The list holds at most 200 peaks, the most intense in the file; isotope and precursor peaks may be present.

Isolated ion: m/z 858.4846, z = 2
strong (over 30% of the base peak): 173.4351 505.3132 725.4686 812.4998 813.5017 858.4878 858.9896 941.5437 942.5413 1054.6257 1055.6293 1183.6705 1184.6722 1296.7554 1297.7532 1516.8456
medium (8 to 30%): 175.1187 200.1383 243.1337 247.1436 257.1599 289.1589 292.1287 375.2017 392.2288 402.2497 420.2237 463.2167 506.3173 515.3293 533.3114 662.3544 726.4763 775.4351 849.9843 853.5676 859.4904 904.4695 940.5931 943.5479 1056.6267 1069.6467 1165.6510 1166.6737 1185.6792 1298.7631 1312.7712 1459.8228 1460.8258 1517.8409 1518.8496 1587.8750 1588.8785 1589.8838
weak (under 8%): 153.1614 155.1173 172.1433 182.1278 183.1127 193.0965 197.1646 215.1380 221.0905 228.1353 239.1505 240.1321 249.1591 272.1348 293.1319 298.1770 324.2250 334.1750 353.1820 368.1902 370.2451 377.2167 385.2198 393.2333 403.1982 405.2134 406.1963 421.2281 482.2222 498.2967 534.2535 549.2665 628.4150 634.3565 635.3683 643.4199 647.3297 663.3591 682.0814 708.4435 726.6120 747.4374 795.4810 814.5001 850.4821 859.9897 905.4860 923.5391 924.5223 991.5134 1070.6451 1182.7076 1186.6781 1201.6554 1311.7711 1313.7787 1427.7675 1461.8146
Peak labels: 175.1187 [y(1) +R]; 289.1589 [y(2) +N]; 402.2497 [y(3) +L]; 515.3293 [y(4) +I]; 628.4150 [y(5) +I]; 725.4686 [y(6) +P]; 812.4998 [y(7) +S]; 941.5437 [y(8) +E]; 1054.6257 [y(9) +I]; 1183.6705 [y(10) +E]; 1296.7554 [y(11) +I]; 1459.8228 [y(12) +Y]; 1516.8456 [y(13) +G]; 1587.8750 [y(14) +A]; 200.1383 [b(2) +KA]; 257.1599 [b(3) +G]; 420.2237 [b(4) +Y]; 533.3114 [b(5) +I]; 662.3544 [b(6) +E]; 775.4351 [b(7) +I]; 904.4695 [b(8) +E]; 991.5134 [b(9) +S]; 1201.6554 [b(11) +PI]; 272.1348 [y(2)-17]; 385.2198 [y(3)-17]; 498.2967 [y(4)-17]; 708.4435 [y(6)-17]; 795.4810 [y(7)-17]; 923.5391 [y(8)-18]; 924.5223 [y(8)-17]; 1165.6510 [y(10)-18]; 182.1278 [b(2)-18]; 183.1127 [b(2)-17]; 239.1505 [b(3)-18]; 240.1321 [b(3)-17]; 403.1982 [b(4)-17]; 172.1433 [a(2)]; 392.2288 [a(4)]; 505.3132 [a(5)]; 634.3565 [a(6)]; 747.4374 [a(7)]; 849.9843 [prec-17^2]; 858.4878 [prec^2]; 193.0965 [int(GY-28)]; 215.1380 [int(IE-28)]; 221.0905 [int(GY)]; 228.1353 [int(LN)]; 243.1337 [int(IE)]; 292.1287 [int(AGY)]; 298.1770 [int(SPI)]; 334.1750 [int(GYI)]; 405.2134 [int(AGYI)]; 406.1963 [int(YIE)]; 463.2167 [int(GYIE)]; 293.1319 [int(AGY) isotope]; 393.2333 [a(4) isotope]; 421.2281 [b(4) isotope]; 506.3173 [a(5) isotope]; 663.3591 [b(6) isotope]; 726.4763 [y(6) isotope]; 813.5017 [y(7) isotope]; 814.5001 [y(7) 2nd isotope]; 850.4821 [prec-17^2 isotope]; 858.9896 [prec^2 isotope]; 859.4904 [prec^2 2nd isotope]; 859.9897 [prec^2 3rd isotope]; 942.5413 [y(8) isotope]; 943.5479 [y(8) 2nd isotope]; 1055.6293 [y(9) isotope]; 1056.6267 [y(9) 2nd isotope]; 1184.6722 [y(10) isotope]; 1185.6792 [y(10) 2nd isotope]; 1186.6781 [y(10) 3rd isotope]; 1297.7532 [y(11) isotope]; 1298.7631 [y(11) 2nd isotope]; 1460.8258 [y(12) isotope]; 1517.8409 [y(13) isotope]; 1518.8496 [y(13) 2nd isotope]; 1588.8785 [y(14) isotope]; 1589.8838 [y(14) 2nd isotope]
Best match: KAGYIEIESPIILNR
Estimated confidence: secure, 99%
Chemical formula: C78H130N20O23; Calculated monoisotopic mass: 1714.9618 Da; Precursor error: -4.1 ppm; Bonds covered: 14 of 14; Organism: Clostridioides difficile; Observed mass: 1714.955 Da; Residues whose order the peaks leave open: none

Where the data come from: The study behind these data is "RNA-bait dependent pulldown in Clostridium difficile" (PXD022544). The sample was taken from Clostridioides difficile 630. Conditions of this sample: strain: 630; material: cell lysate; extract: RNA-bait pull-down eluate (streptavidin beads). For digestion, trypsin was used. Instrument and fragmentation method: Orbitrap Fusion, HCD.